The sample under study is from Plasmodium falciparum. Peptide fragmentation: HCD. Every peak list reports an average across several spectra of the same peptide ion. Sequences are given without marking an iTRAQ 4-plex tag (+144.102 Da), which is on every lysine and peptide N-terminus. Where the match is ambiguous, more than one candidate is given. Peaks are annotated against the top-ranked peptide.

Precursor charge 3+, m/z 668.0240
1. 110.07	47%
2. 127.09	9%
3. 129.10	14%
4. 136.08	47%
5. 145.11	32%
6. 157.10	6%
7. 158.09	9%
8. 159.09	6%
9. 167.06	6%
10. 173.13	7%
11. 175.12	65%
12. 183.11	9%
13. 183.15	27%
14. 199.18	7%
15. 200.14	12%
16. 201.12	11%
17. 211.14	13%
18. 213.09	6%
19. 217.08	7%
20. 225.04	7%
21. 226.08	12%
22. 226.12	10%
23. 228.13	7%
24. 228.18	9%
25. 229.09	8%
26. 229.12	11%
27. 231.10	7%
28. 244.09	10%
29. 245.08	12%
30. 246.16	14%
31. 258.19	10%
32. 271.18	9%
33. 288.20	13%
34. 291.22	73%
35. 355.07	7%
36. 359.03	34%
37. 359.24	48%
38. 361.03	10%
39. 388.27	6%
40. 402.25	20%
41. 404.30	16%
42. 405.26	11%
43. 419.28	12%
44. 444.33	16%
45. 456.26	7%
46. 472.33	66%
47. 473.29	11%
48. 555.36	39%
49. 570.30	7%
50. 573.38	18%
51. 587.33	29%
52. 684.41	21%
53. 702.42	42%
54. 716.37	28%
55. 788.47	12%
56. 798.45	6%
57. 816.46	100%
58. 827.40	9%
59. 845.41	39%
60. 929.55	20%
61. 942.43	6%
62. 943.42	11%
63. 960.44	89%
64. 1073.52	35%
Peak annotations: 175.12: y1, 288.20: y2, 473.29: y4, 587.33: y5, 716.37: y6, 845.41: y7, 960.44: y8, 1073.52: y9, 246.16: b1, 359.24: b2, 472.33: b3, 573.38: b4, 702.42: b5, 816.46: b6, 929.55: b7, 158.09: y1-NH3, 271.18: y2-NH3, 456.26: y4-NH3, 570.30: y5-NH3, 827.40: y7-H2O, 942.43: y8-H2O, 943.42: y8-NH3, 555.36: b4-H2O, 684.41: b5-H2O, 798.45: b6-H2O, 444.33: a3, 788.47: a6, 200.14: NI-CO internal, 201.12: ID-CO internal, 213.09: TE-H2O internal, 217.08: DE-CO internal, 226.08: EN-H2O internal, 228.13: NI internal, 229.09: NN internal, 229.12: ID internal, 231.10: TE internal, 244.09: EN internal, 245.08: DE internal, 145.11: intact tag
Hits:
1) TLLTENIIDEENNAIR, 98%
Monoisotopic mass: 2001.0500 Da
Share of listed intensity explained: 68%
Backbone bonds with an ion: 14 of 15